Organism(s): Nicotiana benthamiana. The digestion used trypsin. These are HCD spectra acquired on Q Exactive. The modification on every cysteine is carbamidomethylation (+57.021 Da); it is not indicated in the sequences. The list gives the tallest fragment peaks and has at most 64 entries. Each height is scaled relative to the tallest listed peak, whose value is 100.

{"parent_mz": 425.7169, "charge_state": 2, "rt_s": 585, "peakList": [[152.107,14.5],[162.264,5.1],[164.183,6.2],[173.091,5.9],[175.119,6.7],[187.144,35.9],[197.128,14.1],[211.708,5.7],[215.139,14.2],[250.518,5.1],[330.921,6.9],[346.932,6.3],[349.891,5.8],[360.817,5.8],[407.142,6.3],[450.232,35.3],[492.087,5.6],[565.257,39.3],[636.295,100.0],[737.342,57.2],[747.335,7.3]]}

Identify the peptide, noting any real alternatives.
LTADSSTR
Confidence in the match: confident, 99%

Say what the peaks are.
int TA 173.09, y1 175.12, a2 187.14, b2-H2O 197.13, b2 215.14, y4 450.23, y5 565.26, y6 636.30, y7 737.34

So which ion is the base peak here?
At m/z 636.295: y6, corresponding to the last 6 residues (ADSSTR), charge 1+.

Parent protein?
Hsp70-Hsp90 organizing protein 2 (LOC104240660, A0A1U7XSC4, Nicotiana sylvestris), residues 143 to 150 (other genes whose proteins hold it: 3).